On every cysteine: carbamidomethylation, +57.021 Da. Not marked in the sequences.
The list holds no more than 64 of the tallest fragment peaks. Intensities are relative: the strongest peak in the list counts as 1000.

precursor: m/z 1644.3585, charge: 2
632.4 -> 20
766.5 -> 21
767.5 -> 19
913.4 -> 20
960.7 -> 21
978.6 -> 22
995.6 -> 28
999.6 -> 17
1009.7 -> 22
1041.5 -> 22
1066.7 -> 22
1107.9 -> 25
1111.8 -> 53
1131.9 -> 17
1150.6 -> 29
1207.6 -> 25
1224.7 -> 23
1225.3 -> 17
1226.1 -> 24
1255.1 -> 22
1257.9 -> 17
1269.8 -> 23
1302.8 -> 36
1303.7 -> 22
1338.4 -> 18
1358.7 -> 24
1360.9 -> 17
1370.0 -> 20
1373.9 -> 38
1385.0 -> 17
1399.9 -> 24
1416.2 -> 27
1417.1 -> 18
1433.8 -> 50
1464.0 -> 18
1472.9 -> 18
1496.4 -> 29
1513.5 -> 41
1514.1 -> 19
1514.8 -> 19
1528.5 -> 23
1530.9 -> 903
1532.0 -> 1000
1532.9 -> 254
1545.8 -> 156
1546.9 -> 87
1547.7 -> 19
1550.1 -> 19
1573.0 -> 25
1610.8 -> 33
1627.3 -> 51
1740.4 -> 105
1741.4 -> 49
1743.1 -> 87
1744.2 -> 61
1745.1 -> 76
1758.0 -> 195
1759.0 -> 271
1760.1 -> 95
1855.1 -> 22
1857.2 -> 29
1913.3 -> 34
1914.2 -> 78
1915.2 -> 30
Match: TAAFLFEPIQGEAGIVIPPEGFLQEAAAICK, probability 60%
Assigned peaks:
1532.0 y14 isotope
1530.9 y14
1758.0 b17
1545.8 b15
1743.1 y16
1546.9 b15 isotope
1744.2 y16 isotope
1433.8 y13
1150.6 y10
1207.6 y11
1358.7 b13-17
1855.1 b18

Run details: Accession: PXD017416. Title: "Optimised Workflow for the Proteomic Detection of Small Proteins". Sample: Bacillus subtilis subsp. subtilis str. 168. The sample: strain: 168 trp+; material: cells; extract: trypsin digest; method: LTQ Orbitrap Elite, CID. Proteins were proteolysed with trypsin. Fragmentation = CID. Fragment tolerance: 0.5 m/z.